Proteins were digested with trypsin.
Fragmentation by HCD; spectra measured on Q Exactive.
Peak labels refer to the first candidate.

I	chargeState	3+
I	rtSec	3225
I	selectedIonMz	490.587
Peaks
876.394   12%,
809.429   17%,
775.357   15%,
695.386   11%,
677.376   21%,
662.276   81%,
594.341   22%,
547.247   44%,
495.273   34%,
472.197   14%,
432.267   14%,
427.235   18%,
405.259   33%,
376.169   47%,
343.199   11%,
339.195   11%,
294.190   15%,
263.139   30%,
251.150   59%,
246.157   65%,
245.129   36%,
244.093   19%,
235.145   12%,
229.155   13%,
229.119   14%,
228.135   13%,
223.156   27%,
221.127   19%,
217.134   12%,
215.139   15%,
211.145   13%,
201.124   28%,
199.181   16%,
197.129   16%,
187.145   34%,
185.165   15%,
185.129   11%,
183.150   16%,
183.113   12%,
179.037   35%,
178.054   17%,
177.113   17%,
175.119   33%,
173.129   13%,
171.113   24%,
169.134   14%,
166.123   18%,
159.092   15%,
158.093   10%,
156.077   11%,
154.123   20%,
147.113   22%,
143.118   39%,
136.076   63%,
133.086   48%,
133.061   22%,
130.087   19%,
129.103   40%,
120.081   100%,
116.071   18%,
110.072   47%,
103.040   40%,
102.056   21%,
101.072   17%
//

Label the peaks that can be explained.
102.056  E immonium
110.072  H immonium
120.081  F immonium
158.093  y1-17
175.119  y1
223.156  a2
246.157  y2
251.150  b2
339.195  b6-18^2
495.273  b4
547.247  y5
594.341  b5
662.276  y6
677.376  b6-18
695.386  b6
775.357  y7

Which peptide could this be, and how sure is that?
HLPFVTIDGEDAR
ID confidence: confident

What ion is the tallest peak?
At m/z 120.081: F immonium, corresponding to the immonium ion of phenylalanine.

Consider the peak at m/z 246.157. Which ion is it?
m/z: 246.157 | Ion: y2 | Description: the last 2 residues (AR), charge 1+

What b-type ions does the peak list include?
b2, b4, b5 and b6.